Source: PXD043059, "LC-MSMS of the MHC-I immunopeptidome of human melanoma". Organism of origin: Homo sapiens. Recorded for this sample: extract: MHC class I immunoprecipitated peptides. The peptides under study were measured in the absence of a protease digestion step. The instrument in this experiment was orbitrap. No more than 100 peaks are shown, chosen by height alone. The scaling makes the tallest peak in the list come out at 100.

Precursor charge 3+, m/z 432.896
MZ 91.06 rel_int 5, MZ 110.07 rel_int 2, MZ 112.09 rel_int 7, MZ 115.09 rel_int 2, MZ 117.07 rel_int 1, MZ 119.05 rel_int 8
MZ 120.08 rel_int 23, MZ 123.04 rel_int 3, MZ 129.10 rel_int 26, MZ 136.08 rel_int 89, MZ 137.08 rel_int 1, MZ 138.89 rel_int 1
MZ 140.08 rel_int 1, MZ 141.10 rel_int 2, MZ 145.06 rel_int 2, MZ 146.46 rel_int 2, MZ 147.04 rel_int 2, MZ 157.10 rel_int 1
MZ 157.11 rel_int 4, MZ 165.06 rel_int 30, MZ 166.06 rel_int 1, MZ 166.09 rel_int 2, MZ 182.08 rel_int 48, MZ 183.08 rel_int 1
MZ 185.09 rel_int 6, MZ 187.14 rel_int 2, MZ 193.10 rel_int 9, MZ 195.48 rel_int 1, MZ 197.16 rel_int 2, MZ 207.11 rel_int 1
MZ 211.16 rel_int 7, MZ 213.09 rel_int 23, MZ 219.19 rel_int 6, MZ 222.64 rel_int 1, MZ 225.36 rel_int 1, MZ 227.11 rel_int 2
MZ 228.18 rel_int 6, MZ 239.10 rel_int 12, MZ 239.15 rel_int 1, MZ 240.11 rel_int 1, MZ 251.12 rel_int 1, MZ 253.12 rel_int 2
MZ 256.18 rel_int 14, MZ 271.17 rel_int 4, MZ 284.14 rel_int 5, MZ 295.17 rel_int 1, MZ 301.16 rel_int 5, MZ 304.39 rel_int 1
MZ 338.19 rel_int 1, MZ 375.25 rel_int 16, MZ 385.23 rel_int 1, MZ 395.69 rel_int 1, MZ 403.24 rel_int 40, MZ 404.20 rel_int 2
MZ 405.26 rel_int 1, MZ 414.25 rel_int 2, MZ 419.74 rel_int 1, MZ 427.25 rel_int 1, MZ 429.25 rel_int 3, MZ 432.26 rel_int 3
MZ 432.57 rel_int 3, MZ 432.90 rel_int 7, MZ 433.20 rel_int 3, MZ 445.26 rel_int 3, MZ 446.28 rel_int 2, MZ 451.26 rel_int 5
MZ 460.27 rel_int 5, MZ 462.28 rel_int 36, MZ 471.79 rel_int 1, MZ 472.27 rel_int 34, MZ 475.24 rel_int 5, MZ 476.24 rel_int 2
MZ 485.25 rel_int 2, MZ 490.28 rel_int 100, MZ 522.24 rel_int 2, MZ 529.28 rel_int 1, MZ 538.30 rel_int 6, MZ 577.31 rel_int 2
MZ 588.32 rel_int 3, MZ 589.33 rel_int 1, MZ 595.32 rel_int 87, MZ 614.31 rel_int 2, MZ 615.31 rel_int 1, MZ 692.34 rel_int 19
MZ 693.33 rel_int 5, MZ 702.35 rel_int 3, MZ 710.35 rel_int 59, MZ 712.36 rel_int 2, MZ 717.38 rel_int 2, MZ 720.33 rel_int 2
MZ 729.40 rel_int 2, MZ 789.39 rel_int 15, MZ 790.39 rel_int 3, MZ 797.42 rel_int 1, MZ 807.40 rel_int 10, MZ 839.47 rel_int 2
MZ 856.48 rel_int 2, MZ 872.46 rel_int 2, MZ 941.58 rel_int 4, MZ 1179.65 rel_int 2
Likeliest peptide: RVFSPDGSRLY
Match probability: 99%
Molecular formula: C58H89N17O17; Theoretical neutral mass: 1295.6622 Da; Share of listed intensity explained: 75%; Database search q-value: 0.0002; From protein: Cyclin-dependent kinase 20 (CDK20, Q8IZL9)
Explained peaks: 112.09 [immonium R-NH3], 117.07 [internal GS-CO], 120.08 [immonium F], 136.08 [immonium Y], 137.08 [immonium Y 13C], 145.06 [internal GS], 157.10 [internal SP-CO], 182.08 [y1], 183.08 [y1 13C], 185.09 [internal SP], 213.09 [internal PD], 228.18 [a2], 239.15 [b2-NH3], 256.18 [b2], 295.17 [y2], 301.16 [internal GSR], 375.25 [a3], 385.23 [b3-H2O], 395.69 [y7-NH3++], 403.24 [b3], 404.20 [y7++], 414.25 [internal GSRL], 432.90 [p+++], 451.26 [y3], 462.28 [a4], 472.27 [b4-H2O], 490.28 [b4], 538.30 [y4], 577.31 [y5-H2O], 595.32 [y5], 692.34 [y6-H2O], 702.35 [b6], 710.35 [y6], 789.39 [y7-H2O], 807.40 [y7]